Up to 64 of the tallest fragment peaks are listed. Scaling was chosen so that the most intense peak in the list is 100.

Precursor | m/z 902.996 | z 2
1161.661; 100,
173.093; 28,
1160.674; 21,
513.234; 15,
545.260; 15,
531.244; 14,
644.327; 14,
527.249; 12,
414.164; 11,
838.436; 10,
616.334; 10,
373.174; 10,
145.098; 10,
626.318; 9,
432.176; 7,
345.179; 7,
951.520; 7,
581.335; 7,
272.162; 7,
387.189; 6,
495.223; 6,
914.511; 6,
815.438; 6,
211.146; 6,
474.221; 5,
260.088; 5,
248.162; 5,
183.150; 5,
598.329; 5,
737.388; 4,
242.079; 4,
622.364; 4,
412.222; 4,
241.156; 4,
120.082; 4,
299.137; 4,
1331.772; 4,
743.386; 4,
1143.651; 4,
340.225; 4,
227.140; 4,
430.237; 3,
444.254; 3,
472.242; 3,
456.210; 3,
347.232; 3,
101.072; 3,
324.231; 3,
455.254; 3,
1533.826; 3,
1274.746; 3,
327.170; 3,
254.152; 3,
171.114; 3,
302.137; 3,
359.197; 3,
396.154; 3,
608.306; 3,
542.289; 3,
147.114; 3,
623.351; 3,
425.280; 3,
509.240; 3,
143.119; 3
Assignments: 1161.661: y10, 173.093: b2, 513.234: b6-H2O, 531.244: b6, 644.327: b7, 838.436: y7, 616.334: a7, 373.174: internal-AVDS, 145.098: a2, 626.318: b7-H2O, 951.520: y8, 581.335: y10^2, 272.162: b3, 387.189: b4, 211.146: internal-IP, 474.221: b5, 260.088: internal-DSG, 248.162: y2, 183.150: internal-IP-CO, 737.388: y6, 242.079: internal-DSG-H2O, 622.364: y5, 120.082: F immonium, 1331.772: y12, 1143.651: y10-H2O, 456.210: b5-H2O, 347.232: y3, 101.072: Q immonium, 324.231: internal-IPL, 1533.826: y14, 1274.746: y11, 254.152: b3-H2O, 171.114: internal-AV, 302.137: internal-VDS, 359.197: a4, 147.114: y1, 425.280: internal-PLLT, 143.119: internal-AV-CO
Proposed sequence: TAVDSGIPLLTN[Deamidated]FQVTK
Reliability: good, 85%
Not ruled out: TAVDSGIPLLTNFQ[Deamidated]VTK, speculative, 15%
PTMs: deamidation on N12; Chemical formula: C81H133N19O27; Monoisotopic mass: 1803.9618 Da; Bonds covered: 13 of 16; Species: Homo sapiens; Stretches of unproven order: T1-A2, P8-L9, F13-Q14

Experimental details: organism=Homo sapiens. Experimental condition: method: Q Exactive, LC-MS/MS. Protease: trypsin. How were the ions fragmented? By HCD.